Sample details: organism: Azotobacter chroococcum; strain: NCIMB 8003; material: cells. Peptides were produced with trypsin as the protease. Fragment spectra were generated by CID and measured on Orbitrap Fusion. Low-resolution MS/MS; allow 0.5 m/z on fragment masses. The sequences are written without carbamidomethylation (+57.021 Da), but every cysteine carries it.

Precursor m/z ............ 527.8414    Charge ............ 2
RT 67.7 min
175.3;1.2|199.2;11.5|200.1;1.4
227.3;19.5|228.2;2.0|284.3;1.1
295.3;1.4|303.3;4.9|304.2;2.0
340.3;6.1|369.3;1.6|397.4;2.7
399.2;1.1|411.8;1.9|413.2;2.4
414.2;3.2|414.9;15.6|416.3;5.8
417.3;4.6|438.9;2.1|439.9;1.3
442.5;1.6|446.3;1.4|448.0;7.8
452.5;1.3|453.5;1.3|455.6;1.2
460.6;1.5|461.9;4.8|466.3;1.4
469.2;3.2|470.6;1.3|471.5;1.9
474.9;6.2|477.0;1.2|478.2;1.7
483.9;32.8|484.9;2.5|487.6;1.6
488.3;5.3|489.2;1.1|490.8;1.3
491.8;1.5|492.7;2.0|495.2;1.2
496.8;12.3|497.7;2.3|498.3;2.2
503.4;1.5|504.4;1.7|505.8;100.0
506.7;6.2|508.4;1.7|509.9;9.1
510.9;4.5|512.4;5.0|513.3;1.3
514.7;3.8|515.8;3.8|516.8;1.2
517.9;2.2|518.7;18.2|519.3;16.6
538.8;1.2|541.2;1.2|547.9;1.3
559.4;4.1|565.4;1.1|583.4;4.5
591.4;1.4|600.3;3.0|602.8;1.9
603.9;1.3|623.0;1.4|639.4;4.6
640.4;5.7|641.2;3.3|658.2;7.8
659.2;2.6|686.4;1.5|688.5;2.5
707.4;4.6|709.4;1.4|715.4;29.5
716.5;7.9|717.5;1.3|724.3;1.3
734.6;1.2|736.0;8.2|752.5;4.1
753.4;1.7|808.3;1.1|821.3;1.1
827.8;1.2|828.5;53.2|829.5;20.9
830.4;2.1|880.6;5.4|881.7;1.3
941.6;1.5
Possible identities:
* ILLGELLQR, probability 70%
* LLLGELLQR, probability 30%
The sequence fits with Ile and with Leu.
Precursor neutral mass: 1053.668 Da
Ions assigned (best match):
828.5: y(7)
715.4: y(6)
829.5: y(7) 13C
227.3: b(2)
518.7: prec-H2O++
414.9: y(7)++
199.2: a(2)
716.5: y(6) 13C
340.3: b(3)
416.3: y(3)
640.4: y(5)-H2O
880.6: b(8)
512.4: y(4)-NH3
303.3: y(2)
639.4: b(6)
752.5: b(7)
397.4: b(4)
498.3: a(5)
753.4: b(7) 13C
513.3: y(4)-NH3 13C
881.7: b(8) 13C